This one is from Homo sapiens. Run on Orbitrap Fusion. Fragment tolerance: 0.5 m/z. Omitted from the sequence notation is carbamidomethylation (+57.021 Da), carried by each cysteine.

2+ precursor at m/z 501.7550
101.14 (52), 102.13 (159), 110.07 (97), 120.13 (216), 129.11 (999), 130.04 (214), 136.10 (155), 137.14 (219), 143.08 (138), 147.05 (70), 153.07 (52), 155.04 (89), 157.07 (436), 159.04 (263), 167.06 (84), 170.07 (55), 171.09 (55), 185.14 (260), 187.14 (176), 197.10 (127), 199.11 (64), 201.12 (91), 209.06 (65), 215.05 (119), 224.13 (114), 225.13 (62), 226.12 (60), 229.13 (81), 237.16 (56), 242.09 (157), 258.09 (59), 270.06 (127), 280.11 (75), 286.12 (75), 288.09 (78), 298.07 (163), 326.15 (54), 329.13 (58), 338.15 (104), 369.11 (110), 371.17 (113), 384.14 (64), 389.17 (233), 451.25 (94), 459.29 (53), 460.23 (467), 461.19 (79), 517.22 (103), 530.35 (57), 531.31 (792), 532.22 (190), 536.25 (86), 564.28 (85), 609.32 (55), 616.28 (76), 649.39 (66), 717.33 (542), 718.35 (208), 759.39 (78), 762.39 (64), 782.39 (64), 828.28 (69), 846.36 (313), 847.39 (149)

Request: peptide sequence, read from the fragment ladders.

At charge 2+, a precursor m/z of 501.7550 gives a neutral mass of 1001.495 Da.

y ions read from the C-terminal end; the starting point is water plus a proton (19.018):
y ion 185.14: +166.12 = an unassigned stretch
y ion 242.09: +56.95 = G
y ion 389.17: +147.08 = F
y ion 460.23: +71.06 = A
y ion 531.31: +71.08 = A
y ion 717.33: +186.02 = W
y ion 846.36: +129.03 = E
Gap from the last y ion to MH+: 156.14 = a gap consistent with R, or G + V

The b-ion series, read from the N-terminus, with a start of 1.007 (one proton):
b ion 157.07: +156.06 = a gap consistent with R, or G + V
b ion 286.12: +129.05 = E

These singly charged ions give only part of the sequence: [gap 156.06]EWAAFG[gap 166.12].

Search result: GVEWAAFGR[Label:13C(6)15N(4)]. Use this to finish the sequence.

156.06 = GV (calculated 156.090)
166.12 = R[Label:13C(6)15N(4)] (calculated 166.109)
Its calculated mass is 1001.496 Da, and the precursor gives 1001.495.

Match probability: 0.99
Identified fragments: 185.14 is y1, 242.09 is y2, 389.17 is y3, 460.23 is y4, 531.31 is y5, 717.33 is y6, 846.36 is y7, 157.07 is b2, 286.12 is b3, 167.06 is y1-H2O, 224.13 is y2-H2O, 371.17 is y3-H2O, 828.28 is y7-H2O, 129.11 is a2, 258.09 is a3, 120.13 is F immonium, 159.04 is W immonium, 461.19 is y4 isotope, 532.22 is y5 isotope, 718.35 is y6 isotope, 847.39 is y7 isotope